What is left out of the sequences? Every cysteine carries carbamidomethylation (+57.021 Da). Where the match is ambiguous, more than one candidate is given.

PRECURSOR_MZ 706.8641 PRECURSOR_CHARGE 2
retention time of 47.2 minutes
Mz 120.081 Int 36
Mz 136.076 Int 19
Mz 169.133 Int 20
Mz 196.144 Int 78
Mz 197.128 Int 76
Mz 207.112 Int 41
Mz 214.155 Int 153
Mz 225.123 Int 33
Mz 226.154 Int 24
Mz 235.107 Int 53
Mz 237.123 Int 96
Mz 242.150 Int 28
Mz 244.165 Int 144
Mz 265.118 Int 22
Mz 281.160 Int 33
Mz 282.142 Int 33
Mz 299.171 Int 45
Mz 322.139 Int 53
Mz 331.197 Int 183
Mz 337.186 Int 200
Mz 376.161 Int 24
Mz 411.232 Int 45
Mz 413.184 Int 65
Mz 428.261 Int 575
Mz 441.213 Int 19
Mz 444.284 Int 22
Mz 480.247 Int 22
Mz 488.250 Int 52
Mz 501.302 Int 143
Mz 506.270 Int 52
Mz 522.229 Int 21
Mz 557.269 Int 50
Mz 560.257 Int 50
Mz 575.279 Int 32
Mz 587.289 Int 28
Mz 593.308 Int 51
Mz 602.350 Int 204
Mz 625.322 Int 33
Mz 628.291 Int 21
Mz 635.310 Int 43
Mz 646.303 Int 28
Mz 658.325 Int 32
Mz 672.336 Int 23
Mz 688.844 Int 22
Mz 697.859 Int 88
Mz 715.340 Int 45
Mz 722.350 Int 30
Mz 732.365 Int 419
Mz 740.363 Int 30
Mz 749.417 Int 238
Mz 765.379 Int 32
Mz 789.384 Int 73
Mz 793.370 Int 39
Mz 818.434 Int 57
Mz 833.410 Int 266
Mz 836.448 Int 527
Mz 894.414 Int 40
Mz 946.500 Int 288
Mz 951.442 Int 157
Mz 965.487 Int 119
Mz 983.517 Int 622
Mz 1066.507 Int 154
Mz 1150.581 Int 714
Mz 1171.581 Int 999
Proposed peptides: {"QIGMFSFTGLSPK": "high"}
Modified residues: none | Theoretical neutral mass: 1411.7170 Da | Precursor error: -2.4 ppm | Bond coverage: 10 of 12
Explained peaks: y2 244.165 | y3 331.197 | y4 444.284 | y5 501.302 | y6 602.350 | y7 749.417 | y8 836.448 | y9 983.517 | y11 1171.581 | b2 242.150 | b3 299.171 | y2-H2O 226.154 | y8-H2O 818.434 | b2-NH3 225.123 | b3-H2O 281.160 | b3-NH3 282.142 | b4-NH3 413.184 | b5-NH3 560.257 | b6-H2O 646.303 | b7-H2O 793.370 | b8-H2O 894.414 | b9-H2O 951.442 | a2 214.155 | precursor-H2O++ 697.859 | int FS-CO 207.112 | int FS 235.107 | imm. F 120.081

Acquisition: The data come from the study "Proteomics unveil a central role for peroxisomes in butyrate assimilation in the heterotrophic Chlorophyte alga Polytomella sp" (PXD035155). The sample comes from Polytomella sp. SAG 198.80. Conditions of this sample: strain: SAG 198.80; material: cells; medium: HBP medium with butyrate (1 gC/L); time: exponential growth phase. For digestion, trypsin was used. What were the spectra measured on? Q Exactive HF.